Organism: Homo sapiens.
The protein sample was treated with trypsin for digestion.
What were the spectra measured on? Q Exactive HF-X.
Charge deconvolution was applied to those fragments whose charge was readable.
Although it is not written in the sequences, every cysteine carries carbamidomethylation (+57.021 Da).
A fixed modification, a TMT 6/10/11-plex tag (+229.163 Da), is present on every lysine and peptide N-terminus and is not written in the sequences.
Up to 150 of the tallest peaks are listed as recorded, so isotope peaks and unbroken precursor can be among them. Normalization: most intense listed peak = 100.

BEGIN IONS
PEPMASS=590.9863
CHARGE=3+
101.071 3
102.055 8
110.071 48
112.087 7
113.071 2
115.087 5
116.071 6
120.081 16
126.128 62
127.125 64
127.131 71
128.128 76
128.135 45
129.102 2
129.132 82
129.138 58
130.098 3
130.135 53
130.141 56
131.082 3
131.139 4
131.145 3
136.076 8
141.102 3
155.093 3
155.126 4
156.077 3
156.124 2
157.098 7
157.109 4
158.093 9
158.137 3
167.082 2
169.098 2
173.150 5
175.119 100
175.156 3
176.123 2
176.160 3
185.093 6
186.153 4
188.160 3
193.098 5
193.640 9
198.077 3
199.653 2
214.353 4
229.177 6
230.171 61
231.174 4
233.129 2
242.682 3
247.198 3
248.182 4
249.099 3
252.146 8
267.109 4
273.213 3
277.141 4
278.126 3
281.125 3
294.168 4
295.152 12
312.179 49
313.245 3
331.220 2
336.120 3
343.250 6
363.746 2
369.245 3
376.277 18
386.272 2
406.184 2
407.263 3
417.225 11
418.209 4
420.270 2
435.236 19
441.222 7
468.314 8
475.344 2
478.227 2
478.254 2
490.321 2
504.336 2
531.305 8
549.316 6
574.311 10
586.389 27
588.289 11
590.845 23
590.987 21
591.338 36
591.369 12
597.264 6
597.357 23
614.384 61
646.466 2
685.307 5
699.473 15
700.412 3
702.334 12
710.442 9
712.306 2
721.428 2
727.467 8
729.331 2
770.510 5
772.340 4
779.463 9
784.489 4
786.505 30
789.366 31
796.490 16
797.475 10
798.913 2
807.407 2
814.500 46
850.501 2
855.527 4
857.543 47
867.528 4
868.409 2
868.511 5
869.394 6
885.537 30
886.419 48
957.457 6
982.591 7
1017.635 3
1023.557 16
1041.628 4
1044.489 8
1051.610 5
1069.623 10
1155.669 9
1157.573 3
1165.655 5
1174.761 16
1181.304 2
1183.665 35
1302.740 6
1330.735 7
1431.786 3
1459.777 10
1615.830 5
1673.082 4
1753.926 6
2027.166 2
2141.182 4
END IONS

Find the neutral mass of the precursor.
1769.937 Da, found by subtracting 1.00728 from the m/z and multiplying the difference by 3.

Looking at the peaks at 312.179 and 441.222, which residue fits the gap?
With a residue mass of 129.043, glutamate (E) matches the gap of 129.043.

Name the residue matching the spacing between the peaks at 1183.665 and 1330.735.
Peak-to-peak difference 147.070; matches phenylalanine (F), residue mass 147.068.

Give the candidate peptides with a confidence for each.
- RVEISAPSNFEHR (99%)

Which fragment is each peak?
175.119 y(1)
312.179 y(2)
441.222 y(3)
588.289 y(4)
702.334 y(5)
789.366 y(6)
886.419 y(7)
957.457 y(8)
1044.489 y(9)
1157.573 y(10)
386.272 b(1)
193.640 b(1)^2
614.384 b(3)
727.467 b(4)
814.500 b(5)
885.537 b(6)
982.591 b(7)
1069.623 b(8)
1183.665 b(9)
1330.735 b(10)
1459.777 b(11)
157.109 y(1)-18
158.093 y(1)-17
294.168 y(2)-18
295.152 y(2)-17
685.307 y(5)-17
772.340 y(6)-17
868.409 y(7)-18
869.394 y(7)-17
468.314 b(2)-17
597.357 b(3)-17
710.442 b(4)-17
796.490 b(5)-18
797.475 b(5)-17
867.528 b(6)-18
868.511 b(6)-17
1051.610 b(8)-18
1165.655 b(9)-18
586.389 a(3)
699.473 a(4)
786.505 a(5)
857.543 a(6)
1041.628 a(8)
1155.669 a(9)
1302.740 a(10)
1431.786 a(11)
590.987 precursor^3
141.102 internal AP-28
157.098 internal PS-28
167.082 internal PS-18
169.098 internal AP
185.093 internal PS
249.099 internal EH-18
267.109 internal EH
712.306 internal PSNFEH
102.055 imm E
110.071 imm H
112.087 imm R-17
120.081 imm F
230.171 tag ion
126.128 reporter ion
127.125 reporter ion
127.131 reporter ion
128.128 reporter ion
128.135 reporter ion
129.132 reporter ion
129.138 reporter ion
130.135 reporter ion
130.141 reporter ion
131.139 reporter ion
131.145 reporter ion
176.123 y(1)+i
231.174 tag ion+i

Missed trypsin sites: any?
1 left uncut: after R1.

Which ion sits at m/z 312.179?
What appears at m/z 312.179 is y(2), namely the last 2 residues (HR), charge 1+.

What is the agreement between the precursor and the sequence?
The calculated value is m/z 590.9865, and the resulting error is -0.3 ppm.

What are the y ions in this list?
y1, y2, y3, y4, y5, y6, y7, y8, y9 and y10.